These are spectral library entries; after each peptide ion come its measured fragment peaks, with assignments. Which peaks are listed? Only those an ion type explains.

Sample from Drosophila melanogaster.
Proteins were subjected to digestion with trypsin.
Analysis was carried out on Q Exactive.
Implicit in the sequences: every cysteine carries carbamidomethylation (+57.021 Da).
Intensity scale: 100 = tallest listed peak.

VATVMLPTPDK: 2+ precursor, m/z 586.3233
1. 129.102:16 "y1-H2O+"
2. 130.086:3 "y1-NH3+"
3. 143.118:32 "a2+"
4. 147.113:17 "y1+"
5. 171.113:40 "b2+"
6. 173.129:39 "internal TV-CO"
7. 183.113:2 "internal TV-H2O"
8. 199.108:3 "internal PT"
9. 201.123:20 "internal TV"
10. 213.087:3 "internal PD"
11. 231.117:3 "internal VM"
12. 254.150:39 "b3-H2O+"
13. 262.139:4 "y2+"
14. 272.160:26 "b3+"
15. 314.152:2 "internal TVM-H2O"
16. 332.164:9 "internal TVM"
17. 341.181:3 "y3-H2O+"
18. 353.217:11 "b4-H2O+"
19. 359.193:79 "y3+"
20. 411.189:4 "internal PTPD"
21. 460.241:9 "y4+"
22. 527.786:3 "y10-H2O++"
23. 539.284:27 "y5-H2O+"
24. 557.293:75 "y5+"
25. 652.360:4 "y6-H2O+"
26. 670.377:38 "y6+"
27. 801.417:100 "y7+"
28. 900.479:15 "y8+"
P(correct): 99%

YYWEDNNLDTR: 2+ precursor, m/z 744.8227
1. 136.076:100 "immonium Y"
2. 159.092:57 "immonium W"
3. 276.166:47 "y2+"
4. 299.138:77 "a2+"
5. 327.133:17 "b2+"
6. 391.193:6 "y3+"
7. 732.364:23 "y6+"
8. 847.385:54 "y7+"
9. 976.438:54 "y8+"
10. 1162.525:60 "y9+"
P(correct): 99%